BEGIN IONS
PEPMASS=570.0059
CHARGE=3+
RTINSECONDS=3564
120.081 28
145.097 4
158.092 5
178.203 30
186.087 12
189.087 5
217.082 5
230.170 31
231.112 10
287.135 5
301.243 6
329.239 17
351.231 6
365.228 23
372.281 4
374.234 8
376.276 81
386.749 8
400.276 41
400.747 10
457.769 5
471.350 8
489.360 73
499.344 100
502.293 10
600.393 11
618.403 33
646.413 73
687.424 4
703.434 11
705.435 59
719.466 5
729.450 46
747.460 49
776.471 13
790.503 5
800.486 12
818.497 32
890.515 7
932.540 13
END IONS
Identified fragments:
120.081  imm. F
158.092  internal AN-CO
186.087  internal AN
189.087  internal SE-CO
217.082  internal SE
230.170  tag ion
287.135  internal TAN
301.243  a1
329.239  b1
372.281  a2
376.276  y1
400.276  b2
471.350  a3
489.360  y2
499.344  b3
600.393  y3-H2O
618.403  y3
646.413  b4
687.424  y4-H2O
705.435  y4
719.466  a5
729.450  b5-H2O
747.460  b5
776.471  y5
790.503  a6
800.486  b6-H2O
818.497  b6
890.515  y6
932.540  b7
Interpretation: (tmt)-VAVFTANASEIK(tmt)
Confidence in the match: 0.99
Calculated monoisotopic mass: 1706.9973 Da | Backbone bonds with an ion: 11 of 11 | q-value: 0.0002 | Protein's organism: Mus musculus | Residues the ladder does not order: none

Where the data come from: Organism of origin: Mus musculus. Experimental condition: run type: fraction series; material: liver; genotype: Hlcs floxed; time: 24 h fasted; tmt mix: eGFP-injected control and iCre-injected Hlcs liver knockout; fraction: 11. Protein digestion was performed with trypsin. The peptide ions were fragmented by HCD; the mass spectrometer was Orbitrap Fusion Lumos.